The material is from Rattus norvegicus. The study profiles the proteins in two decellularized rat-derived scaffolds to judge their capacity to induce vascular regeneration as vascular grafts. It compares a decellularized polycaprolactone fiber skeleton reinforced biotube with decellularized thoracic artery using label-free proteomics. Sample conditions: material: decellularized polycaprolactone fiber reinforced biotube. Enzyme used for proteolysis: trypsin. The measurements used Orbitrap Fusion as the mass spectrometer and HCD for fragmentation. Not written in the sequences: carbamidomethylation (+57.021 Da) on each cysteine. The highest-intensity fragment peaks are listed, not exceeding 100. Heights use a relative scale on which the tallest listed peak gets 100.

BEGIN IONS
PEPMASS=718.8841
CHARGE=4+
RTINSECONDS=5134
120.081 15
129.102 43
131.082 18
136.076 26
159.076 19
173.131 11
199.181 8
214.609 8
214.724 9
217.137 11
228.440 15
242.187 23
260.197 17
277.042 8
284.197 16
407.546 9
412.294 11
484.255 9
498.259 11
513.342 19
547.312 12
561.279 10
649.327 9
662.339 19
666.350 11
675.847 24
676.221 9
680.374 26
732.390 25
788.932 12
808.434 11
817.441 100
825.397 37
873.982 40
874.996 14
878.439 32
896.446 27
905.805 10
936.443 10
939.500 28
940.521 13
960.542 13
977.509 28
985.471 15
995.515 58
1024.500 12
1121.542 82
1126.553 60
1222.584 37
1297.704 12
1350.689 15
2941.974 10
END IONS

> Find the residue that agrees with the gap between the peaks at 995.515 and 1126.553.
It works out to 131.038, which fits methionine (M) (residue mass 131.040).

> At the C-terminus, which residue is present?
K = lysine.

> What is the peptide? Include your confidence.
SALSGHLETVMLGLLKTPAQYDASELK
Estimated confidence: confident

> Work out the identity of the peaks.
y1-H2O = 129.102 | a2 = 131.082 | imm Y = 136.076 | b2 = 159.076 | y2-H2O = 242.187 | y2 = 260.197 | int(LGL) = 284.197 | int(GLLK) = 412.294 | b10++ = 498.259 | y5 = 547.312 | y10++ = 561.279 | y6 = 662.339 | b7 = 666.350 | y12++ = 675.847 | y13++ = 732.390 | y14++ = 788.932 | y15-H2O++ = 808.434 | y15++ = 817.441 | y7 = 825.397 | y16++ = 873.982 | b9-H2O = 878.439 | b9 = 896.446 | y17++ = 939.500 | b19++ = 960.542 | b10-H2O = 977.509 | b10 = 995.515 | y9 = 1024.500 | y10 = 1121.542 | b11 = 1126.553 | y11 = 1222.584 | y12 = 1350.689

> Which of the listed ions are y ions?
y2, y5, y6, y7, y9, y10, y11, y12, y13, y14, y15, y16 and y17.

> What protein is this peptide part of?
Annexin A2 (Anxa2, Q07936), residues 89 to 115.

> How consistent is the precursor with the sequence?
The theoretical m/z is 718.8836, which gives an error of +0.7 ppm.

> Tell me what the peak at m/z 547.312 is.
What appears at m/z 547.312 is y5, namely the last 5 residues (ASELK), charge 1+.